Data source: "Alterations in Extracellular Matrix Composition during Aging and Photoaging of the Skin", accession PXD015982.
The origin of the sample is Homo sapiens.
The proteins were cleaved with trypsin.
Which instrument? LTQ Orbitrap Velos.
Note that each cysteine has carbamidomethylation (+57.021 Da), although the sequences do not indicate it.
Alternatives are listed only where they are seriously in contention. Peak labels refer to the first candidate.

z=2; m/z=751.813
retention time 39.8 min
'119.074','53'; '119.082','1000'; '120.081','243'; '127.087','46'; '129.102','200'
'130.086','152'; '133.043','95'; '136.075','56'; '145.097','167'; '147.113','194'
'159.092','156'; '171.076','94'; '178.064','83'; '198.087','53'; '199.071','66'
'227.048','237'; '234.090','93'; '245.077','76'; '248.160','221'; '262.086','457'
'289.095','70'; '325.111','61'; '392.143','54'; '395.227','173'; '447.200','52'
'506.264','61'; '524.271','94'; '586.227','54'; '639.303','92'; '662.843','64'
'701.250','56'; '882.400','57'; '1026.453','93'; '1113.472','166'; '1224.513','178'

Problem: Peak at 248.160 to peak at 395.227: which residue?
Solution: Gap 147.067: phenylalanine (F), residue mass 147.068.

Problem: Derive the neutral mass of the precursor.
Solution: Neutral mass = 2 × (m/z − 1.00728) = 1501.611 Da.

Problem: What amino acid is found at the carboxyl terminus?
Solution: Residue: lysine (K).

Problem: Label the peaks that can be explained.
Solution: 147.11 is y1, 248.16 is y2, 395.23 is y3, 524.27 is y4, 639.30 is y5, 882.40 is y7, 1026.45 is y9, 262.09 is b2, 129.10 is y1-H2O, 130.09 is y1-NH3, 506.26 is y4-H2O, 1224.51 is y11-NH3, 234.09 is a2, 245.08 is internal-DE, 289.10 is internal-CQ, 392.14 is internal-DEF, 120.08 is imm. F, 133.04 is imm. C(cam), 159.09 is imm. W

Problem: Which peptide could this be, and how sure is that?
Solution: TCQSGSGWDEFTK
Assignment confidence: almost certain, 99%

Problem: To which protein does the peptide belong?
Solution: Desmoplakin (DSP, P15924), residues 173 to 185.

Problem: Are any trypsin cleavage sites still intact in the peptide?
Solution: Missed sites: 0.

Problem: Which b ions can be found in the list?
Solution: b2.

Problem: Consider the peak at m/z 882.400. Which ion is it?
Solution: For m/z 882.400, the assignment is y7: the last 7 residues (GWDEFTK), charge 1+.